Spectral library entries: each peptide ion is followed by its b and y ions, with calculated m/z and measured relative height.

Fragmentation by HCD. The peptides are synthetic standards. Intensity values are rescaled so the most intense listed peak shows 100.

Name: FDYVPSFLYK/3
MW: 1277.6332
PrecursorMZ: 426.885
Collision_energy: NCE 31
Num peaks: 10
147.113 40 y1
263.103 75 b2
310.176 100 y2
377.710 4 y6^2
423.260 37 y3
426.166 37 b3
427.245 11 y7^2
570.329 16 y4
657.361 9 y5
754.413 15 y6

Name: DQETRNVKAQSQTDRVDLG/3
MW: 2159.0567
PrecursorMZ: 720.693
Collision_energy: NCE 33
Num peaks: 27
189.123 12 y2
244.093 40 b2
372.667 5 b6^2
373.135 6 b3
486.249 4 b8^2
521.767 38 b9^2
559.320 28 y5
585.797 15 b10^2
629.313 9 b11^2
630.284 13 b5
659.341 11 y12^2
674.347 14 y6
693.342 6 b12^2
744.327 33 b6
775.394 57 y7
801.379 5 b14^2
843.396 71 b7
894.472 13 y16^2
903.453 36 y8
958.993 15 y17^2
971.490 30 b8
986.478 21 b17^2
990.485 100 y9
1042.528 11 b9
1118.544 33 y10
1189.581 47 y11
1317.676 6 y12

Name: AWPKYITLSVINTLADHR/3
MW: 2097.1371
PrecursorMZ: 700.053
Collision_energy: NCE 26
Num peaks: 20
175.119 41 y1
258.124 76 b2
312.178 36 y2
413.712 10 y7^2
427.205 11 y3
470.254 32 y8^2
498.242 48 y4
519.788 11 y9^2
563.304 13 y10^2
611.326 30 y5
670.370 21 y12^2
712.374 31 y6
808.444 22 y14^2
826.417 76 y7
860.466 18 b7
921.018 100 y16^2
939.501 51 y8
1060.583 14 b9
1125.601 10 y10
1159.651 26 b10

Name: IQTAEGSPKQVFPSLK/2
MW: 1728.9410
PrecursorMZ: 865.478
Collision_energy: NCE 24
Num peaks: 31
147.113 12 y1
242.150 42 b2
260.197 8 y2
343.198 16 b3
347.229 3 y3
414.235 9 b4
444.282 100 y4
543.277 14 b5
591.350 36 y5
594.343 2 y11^2
643.841 3 b12^2
658.864 3 y12^2
687.331 16 b7
690.419 4 y6
694.383 14 y13^2
735.883 13 b14^2
744.906 78 y14^2
792.425 4 b15^2
808.936 28 y15^2
818.477 9 y7
912.479 4 b9
1043.625 49 y9
1130.657 11 y10
1139.605 29 b11
1187.678 49 y11
1286.674 52 b12
1316.721 20 y12
1387.758 3 y13
1470.759 4 b14
1488.806 26 y14
1583.843 4 b15

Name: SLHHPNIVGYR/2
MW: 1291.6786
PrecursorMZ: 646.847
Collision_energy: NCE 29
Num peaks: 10
175.119 7 y1
201.123 5 b2
338.182 43 y2
395.204 3 y3
475.241 24 b4
478.259 19 y8^2
546.789 27 y9^2
721.399 3 y6
818.452 100 y7
955.511 39 y8

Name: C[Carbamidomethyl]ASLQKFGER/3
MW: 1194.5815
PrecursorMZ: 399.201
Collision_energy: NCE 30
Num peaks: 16
175.119 26 y1
232.075 19 b2
254.629 3 y4^2
304.162 2 y2
318.677 8 y5^2
319.107 21 b3
361.183 63 y3
382.706 6 y6^2
432.191 2 b4
439.248 11 y7^2
482.764 33 y8^2
508.251 100 y4
518.283 17 y9^2
636.346 50 y5
764.405 27 y6
877.489 2 y7